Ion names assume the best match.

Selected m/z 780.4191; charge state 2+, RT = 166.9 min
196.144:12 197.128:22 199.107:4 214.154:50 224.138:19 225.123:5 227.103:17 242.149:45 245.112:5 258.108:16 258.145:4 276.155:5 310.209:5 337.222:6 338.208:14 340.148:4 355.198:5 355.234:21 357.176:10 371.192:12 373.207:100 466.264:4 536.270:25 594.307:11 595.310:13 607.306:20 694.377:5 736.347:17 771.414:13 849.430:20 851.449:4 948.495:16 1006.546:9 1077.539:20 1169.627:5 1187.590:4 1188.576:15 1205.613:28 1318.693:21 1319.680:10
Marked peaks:
- 276.155: y2 +EK
- 373.207: y3 +P
- 536.270: y4 +Y
- 607.306: y5 +A
- 736.347: y6 +E
- 849.430: y7 +L
- 948.495: y8 +V
- 1077.539: y9 +E
- 1205.613: y10 +Q
- 1318.693: y11 +I
- 242.149: b2 +QL
- 355.234: b3 +I
- 258.145: y2-H2O
- 355.198: y3-H2O
- 1187.590: y10-H2O
- 1188.576: y10-NH3
- 594.307: y10-H2O 2+
- 224.138: b2-H2O
- 225.123: b2-NH3
- 337.222: b3-H2O
- 338.208: b3-NH3
- 466.264: b4-NH3
- 595.310: b5-NH3
- 694.377: b6-NH3
- 1006.546: b9-H2O
- 1169.627: b10-H2O
- 214.154: a2
- 771.414: precursor-H2O 2+
- 199.107: internal PE-CO
- 227.103: internal PE
- 258.108: internal QE
- 357.176: internal QEV
- 371.192: internal IQE
Rank 1: QLIQEVLEAYPEK
ID confidence: high
Chemical formula: C71H114N16O23
Calculated mass: 1558.8243 Da
Explained intensity: 90%
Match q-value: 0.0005
Measured neutral mass: 1558.824 Da
Stretches of unproven order: Q1-L2, E12-K13

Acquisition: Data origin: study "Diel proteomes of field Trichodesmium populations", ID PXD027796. Experimental condition: organism: Trichodesmium; material: colonies of mixed morphology; setting: open ocean surface, subtropical Atlantic; extract: SDS protein extract, tryptic digest. Proteins were proteolysed with trypsin. The instrument used was Q Exactive HF.